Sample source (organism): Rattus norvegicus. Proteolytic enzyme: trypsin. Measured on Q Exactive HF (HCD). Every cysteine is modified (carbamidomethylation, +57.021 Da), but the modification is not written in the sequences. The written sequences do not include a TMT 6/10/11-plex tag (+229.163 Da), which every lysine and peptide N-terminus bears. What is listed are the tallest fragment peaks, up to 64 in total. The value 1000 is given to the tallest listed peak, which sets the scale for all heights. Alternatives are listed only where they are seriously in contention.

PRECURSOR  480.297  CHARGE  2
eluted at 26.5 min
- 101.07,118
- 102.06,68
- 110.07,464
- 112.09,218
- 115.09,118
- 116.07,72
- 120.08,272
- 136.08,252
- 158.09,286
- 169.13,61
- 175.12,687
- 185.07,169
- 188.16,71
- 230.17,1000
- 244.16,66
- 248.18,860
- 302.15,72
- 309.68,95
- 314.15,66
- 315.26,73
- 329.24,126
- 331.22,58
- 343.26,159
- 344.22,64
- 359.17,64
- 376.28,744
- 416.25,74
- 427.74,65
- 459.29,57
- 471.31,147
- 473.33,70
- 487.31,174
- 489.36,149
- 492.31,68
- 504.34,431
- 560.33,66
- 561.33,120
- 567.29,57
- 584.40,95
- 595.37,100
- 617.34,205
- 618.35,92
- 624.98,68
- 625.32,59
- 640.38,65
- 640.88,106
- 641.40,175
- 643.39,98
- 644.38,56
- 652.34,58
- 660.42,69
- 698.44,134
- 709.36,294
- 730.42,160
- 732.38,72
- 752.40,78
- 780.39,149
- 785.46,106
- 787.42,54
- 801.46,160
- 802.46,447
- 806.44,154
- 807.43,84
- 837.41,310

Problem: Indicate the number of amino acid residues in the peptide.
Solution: A total of 8 residues.

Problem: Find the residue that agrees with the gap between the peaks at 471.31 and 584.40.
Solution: For a gap of 113.09, the match is leucine or isoleucine (L/I), with residue mass 113.08.

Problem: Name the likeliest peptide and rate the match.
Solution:
  LGALGGSR 99%

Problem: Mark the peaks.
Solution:
112.09 → R-NH3 immonium
158.09 → y1-NH3
175.12 → y1
230.17 → tag ion
302.15 → y3-NH3
315.26 → a1
343.26 → b1
359.17 → y4-NH3
471.31 → b3
584.40 → b4
617.34 → y7
698.44 → b6

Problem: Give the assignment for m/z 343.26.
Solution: Identity of m/z 343.26: b1 - the first residue (L), charge 1+.

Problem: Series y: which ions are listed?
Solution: y1 and y7.